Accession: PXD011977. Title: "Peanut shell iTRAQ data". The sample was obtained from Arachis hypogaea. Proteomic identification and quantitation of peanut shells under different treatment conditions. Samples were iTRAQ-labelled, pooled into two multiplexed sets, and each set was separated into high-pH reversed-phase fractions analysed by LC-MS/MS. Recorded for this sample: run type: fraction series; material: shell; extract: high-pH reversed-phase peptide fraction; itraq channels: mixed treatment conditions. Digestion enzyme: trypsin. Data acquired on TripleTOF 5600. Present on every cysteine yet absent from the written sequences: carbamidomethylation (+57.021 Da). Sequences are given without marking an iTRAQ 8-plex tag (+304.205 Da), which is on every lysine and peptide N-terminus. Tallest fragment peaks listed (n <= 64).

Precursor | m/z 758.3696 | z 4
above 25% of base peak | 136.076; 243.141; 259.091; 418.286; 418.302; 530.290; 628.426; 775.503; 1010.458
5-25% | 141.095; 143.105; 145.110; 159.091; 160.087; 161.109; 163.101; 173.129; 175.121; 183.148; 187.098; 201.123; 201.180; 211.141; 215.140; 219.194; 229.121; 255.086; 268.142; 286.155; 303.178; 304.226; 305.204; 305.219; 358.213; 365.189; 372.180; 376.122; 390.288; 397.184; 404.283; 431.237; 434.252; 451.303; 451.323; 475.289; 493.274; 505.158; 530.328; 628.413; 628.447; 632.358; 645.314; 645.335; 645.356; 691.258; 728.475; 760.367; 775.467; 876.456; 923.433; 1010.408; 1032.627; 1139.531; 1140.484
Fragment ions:
ion	m/z
y1	175.12
y2	303.18
y3	431.24
y5	645.34
y6	760.37
y7	923.43
y8	1010.46
b1	418.30
b3	628.43
b4	775.50
b7	1032.63
y2-NH3	286.16
int PLF	358.21
int EEL	372.18
int EDM	376.12
int EDME	505.16
imm. Y	136.08
Best match: LPLFLGSLEDMEELESYDDVQQR (secure, 99%)
Mods: only the fixed ones; Elemental formula: C126[13C]7H208N31[15N]O46S; Calculated mass: 3029.4846 Da; Error: -11.7 ppm; Bond coverage: 11 of 22; Taxon: Arachis hypogaea; Residues whose order the peaks leave open: P2-L3, L5-S7, L8-E15, D19-V20